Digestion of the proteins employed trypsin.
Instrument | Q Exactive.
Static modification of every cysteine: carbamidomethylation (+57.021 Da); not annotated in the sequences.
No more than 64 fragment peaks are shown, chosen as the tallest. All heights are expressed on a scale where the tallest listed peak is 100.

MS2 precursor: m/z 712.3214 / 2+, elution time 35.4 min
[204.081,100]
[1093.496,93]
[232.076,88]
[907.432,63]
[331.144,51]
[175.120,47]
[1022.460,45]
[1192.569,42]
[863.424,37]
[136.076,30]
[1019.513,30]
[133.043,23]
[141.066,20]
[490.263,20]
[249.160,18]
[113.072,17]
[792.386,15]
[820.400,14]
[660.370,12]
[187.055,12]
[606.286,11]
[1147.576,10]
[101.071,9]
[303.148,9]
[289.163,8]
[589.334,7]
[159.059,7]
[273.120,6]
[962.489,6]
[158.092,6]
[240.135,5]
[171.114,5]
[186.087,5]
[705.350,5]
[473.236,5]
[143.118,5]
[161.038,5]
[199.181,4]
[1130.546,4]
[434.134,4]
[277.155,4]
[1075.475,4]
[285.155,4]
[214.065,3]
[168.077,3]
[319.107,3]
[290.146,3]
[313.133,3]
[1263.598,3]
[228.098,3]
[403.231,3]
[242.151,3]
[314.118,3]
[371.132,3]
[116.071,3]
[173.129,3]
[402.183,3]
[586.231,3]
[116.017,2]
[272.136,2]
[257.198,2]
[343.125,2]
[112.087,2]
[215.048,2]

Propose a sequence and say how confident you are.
{"CAVADSCAVSLDR": "almost certain, 99%"}

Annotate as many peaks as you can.
a2 204.081, y10 1093.496, b2 232.076, y8 907.432, b3 331.144, y1 175.120, y9 1022.460, y11 1192.569, a1 133.043, y4 490.263, y7 820.400, y6 660.370, a3 303.148, y5 589.334, y2-17 273.120, y1-17 158.092, internal-AV 171.114, y4-17 473.236, internal-AV-28 143.118, internal-ADSC 434.134, b2-18 214.065, internal-SCA 319.107, y2 290.146, b3-18 313.133, y12 1263.598, y3 403.231, internal-AVA 242.151, b4 402.183, b6-18 586.231, y2-18 272.136, Imm-R-17 112.087
Looks chimeric with: YLQGVASVSTENR [z=2] - b2 277.155, y2 289.163, y5 606.286, y6 705.350, y7 792.386, y8 863.424, y9 962.489, y10 1019.513, y11 1147.576